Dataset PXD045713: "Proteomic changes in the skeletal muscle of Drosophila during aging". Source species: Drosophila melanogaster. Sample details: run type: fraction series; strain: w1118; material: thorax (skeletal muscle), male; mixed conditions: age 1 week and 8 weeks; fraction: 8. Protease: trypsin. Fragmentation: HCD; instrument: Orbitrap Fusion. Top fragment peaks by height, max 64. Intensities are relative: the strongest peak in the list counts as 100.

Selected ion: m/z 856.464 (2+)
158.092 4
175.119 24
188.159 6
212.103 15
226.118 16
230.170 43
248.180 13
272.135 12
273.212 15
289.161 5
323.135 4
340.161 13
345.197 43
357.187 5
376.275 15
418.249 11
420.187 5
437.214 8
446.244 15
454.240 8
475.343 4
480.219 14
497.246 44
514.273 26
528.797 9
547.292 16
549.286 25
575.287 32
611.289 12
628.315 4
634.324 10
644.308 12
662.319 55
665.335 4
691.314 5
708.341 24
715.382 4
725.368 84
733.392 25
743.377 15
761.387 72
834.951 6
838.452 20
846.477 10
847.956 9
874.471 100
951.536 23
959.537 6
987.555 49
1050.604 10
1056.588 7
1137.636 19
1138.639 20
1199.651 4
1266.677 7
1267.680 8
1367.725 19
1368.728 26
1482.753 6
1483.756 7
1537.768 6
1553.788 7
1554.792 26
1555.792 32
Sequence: [TMT6plex]-DTESVLIPNPQNR - 0.99
PTMs: a TMT 6/10/11-plex tag on the N-terminus
Backbone bonds with an ion: 11 of 12
Neutral mass: 1710.913 Da
Order not fixed by the main ion series: P10-Q11
Ions assigned: 158.092 = y1-NH3, 175.119 = y1, 212.103 = internal-PN, 226.118 = internal-PQ, 230.170 = intact tag, 272.135 = y2-NH3, 289.161 = y2, 340.161 = internal-NPQ, 345.197 = b1, 418.249 = a2, 437.214 = internal-PNPQ, 446.244 = b2, 497.246 = y4-NH3, 514.273 = y4, 547.292 = a3, 575.287 = b3, 611.289 = y5-NH3, 628.315 = y5, 634.324 = a4, 644.308 = b4-H2O, 662.319 = b4, 708.341 = y6-NH3, 725.368 = y6, 733.392 = a5, 743.377 = b5-H2O, 761.387 = b5, 838.452 = y7, 846.477 = a6, 847.956 = parent-NH3(2+), 874.471 = b6, 951.536 = y8, 987.555 = b7, 1050.604 = y9, 1137.636 = y10, 1138.639 = y10+i, 1266.677 = y11, 1267.680 = y11+i, 1367.725 = y12, 1368.728 = y12+i